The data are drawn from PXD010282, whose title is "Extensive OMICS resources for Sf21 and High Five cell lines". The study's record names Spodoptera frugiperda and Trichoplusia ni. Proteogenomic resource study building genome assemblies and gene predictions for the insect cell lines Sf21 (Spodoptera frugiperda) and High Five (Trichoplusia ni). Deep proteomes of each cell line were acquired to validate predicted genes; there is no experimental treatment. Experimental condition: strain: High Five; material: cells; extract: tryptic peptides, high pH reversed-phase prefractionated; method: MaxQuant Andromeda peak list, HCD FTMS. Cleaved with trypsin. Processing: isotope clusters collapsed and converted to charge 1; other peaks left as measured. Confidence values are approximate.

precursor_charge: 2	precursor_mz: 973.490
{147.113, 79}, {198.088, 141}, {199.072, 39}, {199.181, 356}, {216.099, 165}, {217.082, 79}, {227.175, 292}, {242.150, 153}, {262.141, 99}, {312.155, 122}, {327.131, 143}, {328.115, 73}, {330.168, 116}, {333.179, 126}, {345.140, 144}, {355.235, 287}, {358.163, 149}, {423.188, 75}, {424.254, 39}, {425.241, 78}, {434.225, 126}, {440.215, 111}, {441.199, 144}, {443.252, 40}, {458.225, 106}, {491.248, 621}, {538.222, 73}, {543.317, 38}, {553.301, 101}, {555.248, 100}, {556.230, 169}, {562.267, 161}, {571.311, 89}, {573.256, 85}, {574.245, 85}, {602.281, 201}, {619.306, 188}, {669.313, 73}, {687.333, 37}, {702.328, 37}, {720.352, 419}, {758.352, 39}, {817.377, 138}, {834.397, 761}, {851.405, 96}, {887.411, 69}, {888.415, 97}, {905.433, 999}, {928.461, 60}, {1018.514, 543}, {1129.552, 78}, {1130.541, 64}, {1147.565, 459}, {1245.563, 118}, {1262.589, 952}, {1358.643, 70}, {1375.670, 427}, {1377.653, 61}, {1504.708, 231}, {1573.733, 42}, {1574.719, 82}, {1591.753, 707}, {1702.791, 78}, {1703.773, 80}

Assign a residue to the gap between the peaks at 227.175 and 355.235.
gap=128.060; residue=glutamine (Q); residue mass=128.059

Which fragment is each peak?
y(1) +K at 147.113; y(2) +D at 262.141; y(3) +A at 333.179; y(4) +T at 434.225; y(5) +G at 491.248; y(6) +Q at 619.306; y(7) +T at 720.352; y(8) +N at 834.397; y(9) +A at 905.433; y(10) +L at 1018.514; y(11) +E at 1147.565; y(12) +D at 1262.589; y(13) +L at 1375.670; y(14) +E at 1504.708; y(15) +S at 1591.753; b(2) +LL at 227.175; b(3) +Q at 355.235; b(5) +SE at 571.311; b(8) +LDE at 928.461; y(6)-NH3 at 602.281; y(8)-NH3 at 817.377; y(9)-NH3 at 888.415; y(11)-H2O at 1129.552; y(11)-NH3 at 1130.541; y(12)-NH3 at 1245.563; y(13)-NH3 at 1358.643; y(15)-H2O at 1573.733; y(15)-NH3 at 1574.719; y(16)-NH3 at 1702.791; y(16)-H2O²⁺ at 851.405; b(4)-H2O at 424.254; b(4)-NH3 at 425.241; b(5)-H2O at 553.301; a(2) at 199.181; a(5) at 543.317; int(QS-H2O) at 198.088; int(SE-H2O) at 199.072; int(QS) at 216.099; int(SE) at 217.082; int(LQ) at 242.150; int(SEL-H2O) at 312.155; int(QSE-H2O) at 327.131; int(SEL) at 330.168; int(QSE) at 345.140; int(ELD) at 358.163; int(LQSE) at 458.225

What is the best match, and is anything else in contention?
LLQSELDELANTQGTADK, 99%

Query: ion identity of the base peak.
The signal at m/z 905.433 corresponds to y(9), namely the last 9 residues (ANTQGTADK), charge 1+.